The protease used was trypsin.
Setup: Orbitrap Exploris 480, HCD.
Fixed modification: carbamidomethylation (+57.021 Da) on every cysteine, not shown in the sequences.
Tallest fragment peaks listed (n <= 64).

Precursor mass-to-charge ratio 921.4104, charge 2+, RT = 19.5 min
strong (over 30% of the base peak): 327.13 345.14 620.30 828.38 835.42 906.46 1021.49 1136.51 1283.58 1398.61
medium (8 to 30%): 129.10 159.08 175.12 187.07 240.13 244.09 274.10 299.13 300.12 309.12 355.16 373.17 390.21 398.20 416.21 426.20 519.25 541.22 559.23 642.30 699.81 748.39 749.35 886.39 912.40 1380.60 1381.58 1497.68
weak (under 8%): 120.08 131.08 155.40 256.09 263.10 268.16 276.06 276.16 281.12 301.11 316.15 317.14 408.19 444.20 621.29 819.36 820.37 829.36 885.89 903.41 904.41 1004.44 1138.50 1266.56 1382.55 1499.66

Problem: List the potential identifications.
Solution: ADGTIDFDDGSKTENTR
Estimated confidence: confident, 99%

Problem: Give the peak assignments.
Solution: imm F 120.08; a(2) 159.08; y(1) 175.12; b(2) 187.07; b(3) 244.09; internal DGT-18 256.09; internal DGT 274.10; y(2) 276.16; a(4) 317.14; b(4)-18 327.13; b(4) 345.14; y(3) 390.21; y(4) 519.25; y(5) 620.30; y(6) 748.39; y(13)(2+) 749.35; y(15)(2+) 828.38; y(7) 835.42; y(16)(2+) 885.89; y(16)(2+) iso1 886.39; precursor-18(2+) 912.40; y(13) 1497.68

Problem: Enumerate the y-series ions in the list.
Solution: y1, y2, y3, y4, y5, y6, y7, y13, y15 and y16.